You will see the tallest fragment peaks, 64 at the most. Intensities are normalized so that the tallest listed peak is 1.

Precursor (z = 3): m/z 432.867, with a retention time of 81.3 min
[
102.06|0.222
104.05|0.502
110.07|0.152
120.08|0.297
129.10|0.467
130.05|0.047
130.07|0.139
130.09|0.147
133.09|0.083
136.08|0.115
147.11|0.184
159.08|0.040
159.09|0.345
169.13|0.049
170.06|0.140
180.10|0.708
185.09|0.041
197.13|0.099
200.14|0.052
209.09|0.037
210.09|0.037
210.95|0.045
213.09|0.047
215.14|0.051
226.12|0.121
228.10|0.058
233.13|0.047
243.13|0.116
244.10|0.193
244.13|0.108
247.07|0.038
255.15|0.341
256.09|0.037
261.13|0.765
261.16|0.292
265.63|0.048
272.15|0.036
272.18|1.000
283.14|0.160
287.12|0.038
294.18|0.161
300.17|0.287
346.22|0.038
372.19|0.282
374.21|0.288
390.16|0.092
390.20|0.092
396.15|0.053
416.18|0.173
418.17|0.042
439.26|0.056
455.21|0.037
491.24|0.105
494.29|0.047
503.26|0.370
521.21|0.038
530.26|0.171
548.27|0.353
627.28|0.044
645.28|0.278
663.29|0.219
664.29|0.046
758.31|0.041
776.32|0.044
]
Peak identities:
y(1)	147.11
y(2)	261.16
y(3)	390.20
y(4)	491.24
y(5)	548.27
y(6)	663.29
b(2)	261.13
b(3)	374.21
b(4)	503.26
y(1)-18	129.10
y(1)-17	130.09
y(2)-17	244.13
y(3)-18	372.19
y(5)-18	530.26
y(5)-18^2+	265.63
y(6)-18	645.28
y(7)-18	776.32
b(2)-64	197.13
b(4)-64	439.26
a(2)	233.13
a(3)	346.22
int GT	159.08
int IE-28	215.14
int IE	243.13
int MD	247.07
immonium E	102.06
immonium M	104.05
Shortlist:
1) LM[+15.9949]IEMDGTENK 0.99
Elemental formula: C52H89N13O21S2 | Theoretical neutral mass: 1295.5737 Da | Species: Homo sapiens | Stretches of unproven order: L1-M2

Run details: The sample derives from Homo sapiens. Conditions of this sample: material: colorectal tissue, microdissected cells (FFPE); clinical group: cancer. The digest was prepared with trypsin. Fragmentation was done with HCD.